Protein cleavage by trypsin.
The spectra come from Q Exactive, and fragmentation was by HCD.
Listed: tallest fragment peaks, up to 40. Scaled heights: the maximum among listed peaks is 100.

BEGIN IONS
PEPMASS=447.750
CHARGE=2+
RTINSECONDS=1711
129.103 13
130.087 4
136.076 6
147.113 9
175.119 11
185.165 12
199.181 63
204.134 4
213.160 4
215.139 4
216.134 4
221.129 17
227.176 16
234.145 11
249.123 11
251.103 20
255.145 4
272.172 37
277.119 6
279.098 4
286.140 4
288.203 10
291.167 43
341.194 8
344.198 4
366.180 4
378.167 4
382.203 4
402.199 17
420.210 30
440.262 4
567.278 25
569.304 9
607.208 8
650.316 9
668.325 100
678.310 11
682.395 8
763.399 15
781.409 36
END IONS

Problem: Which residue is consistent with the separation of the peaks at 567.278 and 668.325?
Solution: Gap: 101.047 | Match: threonine (T) | Residue mass: 101.048

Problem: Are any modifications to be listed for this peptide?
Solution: Yes, the peptide bears deamidation on Q5.

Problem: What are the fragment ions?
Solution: 147.11 -> y1, 234.15 -> y2, 291.17 -> y3, 420.21 -> y4, 567.28 -> y5, 668.33 -> y6, 781.41 -> y7, 227.18 -> b2, 129.10 -> y1-H2O, 130.09 -> y1-NH3, 216.13 -> y2-H2O, 402.20 -> y4-H2O, 650.32 -> y6-H2O, 763.40 -> y7-H2O, 382.20 -> y7-H2O++, 199.18 -> a2, 215.14 -> LT internal, 221.13 -> TF-CO internal, 249.12 -> TF internal, 277.12 -> FQ(+0.98) internal, 378.17 -> TFQ(+0.98) internal

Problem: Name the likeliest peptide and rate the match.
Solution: ILTFQ(+0.98)GSK
Confidence in the match: confident

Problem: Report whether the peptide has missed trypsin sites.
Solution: There are none.